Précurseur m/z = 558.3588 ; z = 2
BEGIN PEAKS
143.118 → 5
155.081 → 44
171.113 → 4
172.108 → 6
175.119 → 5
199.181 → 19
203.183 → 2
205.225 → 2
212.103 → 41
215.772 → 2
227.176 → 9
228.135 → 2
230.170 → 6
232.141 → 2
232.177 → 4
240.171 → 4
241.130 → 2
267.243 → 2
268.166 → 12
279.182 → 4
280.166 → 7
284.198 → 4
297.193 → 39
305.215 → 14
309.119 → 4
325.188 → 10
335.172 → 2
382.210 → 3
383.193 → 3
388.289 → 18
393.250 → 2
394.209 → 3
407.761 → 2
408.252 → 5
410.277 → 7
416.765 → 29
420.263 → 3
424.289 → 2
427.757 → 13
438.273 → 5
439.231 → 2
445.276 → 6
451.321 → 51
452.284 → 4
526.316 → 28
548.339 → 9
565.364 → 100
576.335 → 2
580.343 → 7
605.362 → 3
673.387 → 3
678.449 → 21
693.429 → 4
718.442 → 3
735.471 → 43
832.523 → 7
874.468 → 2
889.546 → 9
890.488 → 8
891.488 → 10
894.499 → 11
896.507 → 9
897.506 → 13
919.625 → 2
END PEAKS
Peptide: ILGPGLNK[+304.2071]
Confidence: very strong
Intensity explained: 65% | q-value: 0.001 | Source protein: Large ribosomal subunit protein uL1 (Rpl10a, P53026) | Protein's organism: Mus musculus | Observed mass: 1114.703 Da | Order taken from the database: none
Fragment assignments:
ion	m/z
int LG-CO	143.118
int GP	155.081
int LG	171.113
a2	199.181
int GPG	212.103
b2	227.176
int LN	228.135
int LGP	268.166
b3	284.198
tag ion	305.215
int LGPG	325.188
int PGLN	382.210
y5-NH3++	408.252
a5	410.277
y5++	416.765
b5-H2O	420.263
b5	438.273
y6++	445.276
y1	451.321
y2-NH3	548.339
y2	565.364
y3	678.449
y4-NH3	718.442
y4	735.471
y5	832.523
y6	889.546

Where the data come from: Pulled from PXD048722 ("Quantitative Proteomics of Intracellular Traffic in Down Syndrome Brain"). The sample derives from Mus musculus. The sample: strain: Ts65Dn x B6C3F1 offspring; material: cerebral cortex synaptic fraction; extract: Triton-insoluble synaptic fraction. The digestion used trypsin. Note that the instrument was Orbitrap Fusion.